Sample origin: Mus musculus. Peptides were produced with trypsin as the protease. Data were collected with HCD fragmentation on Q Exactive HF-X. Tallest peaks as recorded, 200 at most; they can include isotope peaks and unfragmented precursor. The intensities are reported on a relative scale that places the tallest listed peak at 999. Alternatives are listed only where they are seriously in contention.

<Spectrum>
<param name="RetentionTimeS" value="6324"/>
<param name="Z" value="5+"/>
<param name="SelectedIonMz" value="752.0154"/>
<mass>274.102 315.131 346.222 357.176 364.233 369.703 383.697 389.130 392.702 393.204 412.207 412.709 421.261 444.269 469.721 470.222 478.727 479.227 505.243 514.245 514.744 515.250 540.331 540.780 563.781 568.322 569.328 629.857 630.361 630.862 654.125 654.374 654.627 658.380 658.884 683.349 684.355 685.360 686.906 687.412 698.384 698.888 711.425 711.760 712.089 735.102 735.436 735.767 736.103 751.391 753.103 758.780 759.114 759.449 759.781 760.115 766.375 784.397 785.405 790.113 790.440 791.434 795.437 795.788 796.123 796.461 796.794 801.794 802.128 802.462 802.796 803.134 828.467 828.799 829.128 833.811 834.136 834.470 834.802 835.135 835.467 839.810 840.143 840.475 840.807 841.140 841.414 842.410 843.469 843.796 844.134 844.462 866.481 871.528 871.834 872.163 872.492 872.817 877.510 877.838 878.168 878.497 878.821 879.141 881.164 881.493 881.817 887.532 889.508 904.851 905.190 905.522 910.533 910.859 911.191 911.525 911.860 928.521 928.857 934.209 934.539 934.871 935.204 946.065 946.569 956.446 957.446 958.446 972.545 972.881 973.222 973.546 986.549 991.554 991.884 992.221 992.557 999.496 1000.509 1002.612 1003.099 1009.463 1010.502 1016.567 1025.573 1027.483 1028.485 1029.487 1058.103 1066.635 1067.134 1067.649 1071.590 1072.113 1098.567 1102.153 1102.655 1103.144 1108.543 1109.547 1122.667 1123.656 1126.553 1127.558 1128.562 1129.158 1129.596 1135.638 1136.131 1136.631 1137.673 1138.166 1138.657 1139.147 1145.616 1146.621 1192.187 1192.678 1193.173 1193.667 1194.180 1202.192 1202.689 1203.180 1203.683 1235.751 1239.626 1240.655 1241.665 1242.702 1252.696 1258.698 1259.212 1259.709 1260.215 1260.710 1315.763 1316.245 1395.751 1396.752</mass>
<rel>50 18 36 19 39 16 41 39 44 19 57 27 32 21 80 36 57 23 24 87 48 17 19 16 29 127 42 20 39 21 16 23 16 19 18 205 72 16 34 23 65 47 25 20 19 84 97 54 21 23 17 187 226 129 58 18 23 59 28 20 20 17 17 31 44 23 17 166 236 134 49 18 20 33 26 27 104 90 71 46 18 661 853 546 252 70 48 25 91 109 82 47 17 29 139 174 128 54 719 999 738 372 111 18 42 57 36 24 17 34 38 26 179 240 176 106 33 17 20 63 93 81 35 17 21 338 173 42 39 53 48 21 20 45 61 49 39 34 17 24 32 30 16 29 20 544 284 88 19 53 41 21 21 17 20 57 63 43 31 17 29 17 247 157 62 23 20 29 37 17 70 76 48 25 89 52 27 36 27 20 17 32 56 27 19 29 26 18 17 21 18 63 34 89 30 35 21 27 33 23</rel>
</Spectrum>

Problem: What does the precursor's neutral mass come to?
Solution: The neutral mass is 3755.041 Da, from (m/z − 1.00728) × 5.

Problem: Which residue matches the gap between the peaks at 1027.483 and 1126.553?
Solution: The distance between the peaks is 99.070, which fits the residue mass of valine (V), 99.068.

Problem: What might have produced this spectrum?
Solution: HILGFDTGDAVLNEAAQILRLLHIEELRELQTK
Assignment confidence: 0.99
Alternatives: none

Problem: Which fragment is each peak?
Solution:
| m/z | ion |
|---|---|
| 274.102 | int DTG |
| 315.131 | int NEA |
| 346.222 | b3-H2O |
| 357.176 | int LNE |
| 364.233 | b3 |
| 383.697 | b7-H2O++ |
| 389.130 | int DTGD |
| 392.702 | b7++ |
| 393.204 | b7++ M+1 |
| 412.207 | b8-H2O++ |
| 412.709 | b8-H2O++ M+1 |
| 421.261 | b4 |
| 444.269 | y7++ |
| 469.721 | b9-H2O++ |
| 470.222 | b9-H2O++ M+1 |
| 478.727 | b9++ |
| 479.227 | b9++ M+1 |
| 505.243 | b10-H2O++ |
| 514.245 | b10++ |
| 514.744 | b10++ M+1 |
| 515.250 | b10++ M+2 |
| 540.331 | a5 |
| 563.781 | b11++ |
| 568.322 | b5 |
| 569.328 | b5 M+1 |
| 629.857 | y10++ |
| 683.349 | b6 |
| 684.355 | b6 M+1 |
| 685.360 | b6 M+2 |
| 698.384 | y11++ |
| 698.888 | y11++ M+1 |
| 711.425 | y17+++ |
| 711.760 | y17+++ M+1 |
| 712.089 | y17+++ M+2 |
| 735.102 | y18+++ |
| 735.436 | y18+++ M+1 |
| 735.767 | y18+++ M+2 |
| 736.103 | y18+++ M+3 |
| 758.780 | y19+++ |
| 759.114 | y19+++ M+1 |
| 759.449 | y19+++ M+2 |
| 759.781 | y19+++ M+3 |
| 766.375 | b7-H2O |
| 784.397 | b7 |
| 785.405 | b7 M+1 |
| 801.794 | y20+++ |
| 802.128 | y20+++ M+1 |
| 802.462 | y20+++ M+2 |
| 802.796 | y20+++ M+3 |
| 839.810 | y21+++ |
| 840.143 | y21+++ M+1 |
| 840.475 | y21+++ M+2 |
| 840.807 | y21+++ M+3 |
| 841.414 | b8 |
| 842.410 | b8 M+1 |
| 877.510 | y22+++ |
| 877.838 | y22+++ M+1 |
| 878.168 | y22+++ M+2 |
| 878.497 | y22+++ M+3 |
| 887.532 | y7 |
| 889.508 | y14++ |
| 910.533 | y23+++ |
| 934.209 | y24+++ |
| 934.539 | y24+++ M+1 |
| 934.871 | y24+++ M+2 |
| 935.204 | y24+++ M+3 |
| 946.065 | y15++ |
| 946.569 | y15++ M+1 |
| 956.446 | b9 |
| 957.446 | b9 M+1 |
| 958.446 | b9 M+2 |
| 972.545 | y25+++ |
| 972.881 | y25+++ M+1 |
| 973.222 | y25+++ M+2 |
| 991.554 | y26+++ |
| 991.884 | y26+++ M+1 |
| 992.221 | y26+++ M+2 |
| 992.557 | y26+++ M+3 |
| 999.496 | a10 |
| 1002.612 | y16++ |
| 1009.463 | b10-H2O |
| 1016.567 | y8 |
| 1027.483 | b10 |
| 1028.485 | b10 M+1 |
| 1029.487 | b10 M+2 |
| 1058.103 | y17-NH3++ |
| 1066.635 | y17++ |
| 1067.134 | y17++ M+1 |
| 1102.153 | y18++ |
| 1102.655 | y18++ M+1 |
| 1108.543 | b11-H2O |
| 1109.547 | b11-H2O M+1 |
| 1126.553 | b11 |
| 1127.558 | b11 M+1 |
| 1128.562 | b11 M+2 |
| 1129.158 | y19-NH3++ |
| 1137.673 | y19++ |
| 1138.166 | y19++ M+1 |
| 1138.657 | y19++ M+2 |
| 1145.616 | y9 |
| 1146.621 | y9 M+1 |
| 1202.192 | y20++ |
| 1202.689 | y20++ M+1 |
| 1203.180 | y20++ M+2 |
| 1203.683 | y20++ M+3 |
| 1239.626 | b12 |
| 1240.655 | b23-H2O++ |
| 1258.698 | y10 |
| 1259.709 | y10 M+1 |
| 1260.710 | y10 M+2 |
| 1315.763 | y22++ |
| 1395.751 | y11 |
| 1396.752 | y11 M+1 |

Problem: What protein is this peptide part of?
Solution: RNA transcription, translation and transport factor protein (RTRAF, Q9CQE8), residues 186 to 218.

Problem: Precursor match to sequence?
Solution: The theoretical value, m/z 752.0147, yields a relative error of +1.0 ppm.